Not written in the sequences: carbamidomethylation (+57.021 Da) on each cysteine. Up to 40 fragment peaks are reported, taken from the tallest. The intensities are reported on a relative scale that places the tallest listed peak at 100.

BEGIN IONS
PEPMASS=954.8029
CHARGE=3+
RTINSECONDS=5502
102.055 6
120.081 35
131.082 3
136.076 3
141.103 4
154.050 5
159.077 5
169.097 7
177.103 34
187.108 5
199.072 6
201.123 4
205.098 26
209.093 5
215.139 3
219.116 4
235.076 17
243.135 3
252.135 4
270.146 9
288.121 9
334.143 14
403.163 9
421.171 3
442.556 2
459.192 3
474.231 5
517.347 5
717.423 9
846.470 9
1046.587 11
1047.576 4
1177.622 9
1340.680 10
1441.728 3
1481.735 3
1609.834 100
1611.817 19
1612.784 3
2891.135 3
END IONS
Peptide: GFESVSAEISM(+15.99)VPATYMSLEAETIRK (prob. 0.90)
Molecular formula: C124H200N30O43S2
Matched intensity: 85%
Cleavages seen: 11 of 25
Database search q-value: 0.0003
Neutral mass: 2861.387 Da
Assigned peaks:
- 102.055: Imm-E
- 120.081: Imm-F
- 131.082: SA-28 internal
- 136.076: Imm-Y
- 141.103: PA-28 internal
- 159.077: SA internal
- 169.097: PA internal
- 177.103: a2
- 187.108: SV internal
- 201.123: IS internal
- 205.098: b2
- 215.139: TI internal
- 235.076: SM(+15.99) internal
- 243.135: EI internal
- 252.135: PAT-18 internal
- 270.146: PAT internal
- 288.121: SAE internal
- 334.143: b3
- 403.163: b4-18
- 421.171: b4
- 517.347: y4
- 717.423: y6
- 846.470: y7
- 1046.587: y9
- 1177.622: y10
- 1340.680: y11
- 1441.728: y12
- 1609.834: y14

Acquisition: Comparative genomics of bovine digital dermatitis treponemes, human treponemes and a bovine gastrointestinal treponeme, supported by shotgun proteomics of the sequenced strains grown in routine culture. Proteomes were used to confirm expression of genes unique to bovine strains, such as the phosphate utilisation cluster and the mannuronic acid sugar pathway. Recorded for this sample: organism: Treponema sp. T19; material: cell pellet. Protease: trypsin. Measured on Q Exactive.